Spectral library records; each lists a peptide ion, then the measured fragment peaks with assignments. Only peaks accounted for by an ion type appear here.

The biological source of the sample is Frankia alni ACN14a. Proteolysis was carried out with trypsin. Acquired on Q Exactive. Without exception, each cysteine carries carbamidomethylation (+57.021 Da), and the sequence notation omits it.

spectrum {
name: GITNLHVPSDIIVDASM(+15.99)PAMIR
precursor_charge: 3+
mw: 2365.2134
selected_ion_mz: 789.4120
169.097, int 51 (internal PA);
171.113, int 70 (b2);
175.119, int 256 (y1);
185.165, int 283 (internal IV-CO);
213.160, int 179 (internal IV);
215.103, int 84 (internal VD);
288.203, int 96 (y2);
328.187, int 69 (internal IVD);
419.244, int 64 (y3);
517.767, int 153 (b10++);
565.307, int 127 (b11-H2O++);
570.307, int 63 (y5-NH3);
574.310, int 156 (b11++);
587.333, int 999 (y5);
608.352, int 61 (a6);
630.850, int 56 (b12++);
636.347, int 177 (b6);
670.369, int 100 (y6-CH4SO);
707.422, int 106 (a7);
718.395, int 53 (b7-NH3);
734.368, int 166 (y6);
735.415, int 885 (b7);
757.404, int 296 (y7-CH4SO);
804.379, int 91 (y7-NH3);
821.401, int 312 (y7);
828.440, int 254 (y8-CH4SO);
892.437, int 224 (y8);
943.467, int 527 (y9-CH4SO);
1007.465, int 504 (y9);
1034.526, int 522 (b10);
1042.535, int 341 (y10-CH4SO);
1106.535, int 284 (y10);
1147.612, int 700 (b11);
1260.698, int 196 (b12)
}
Assignment confidence: 0.99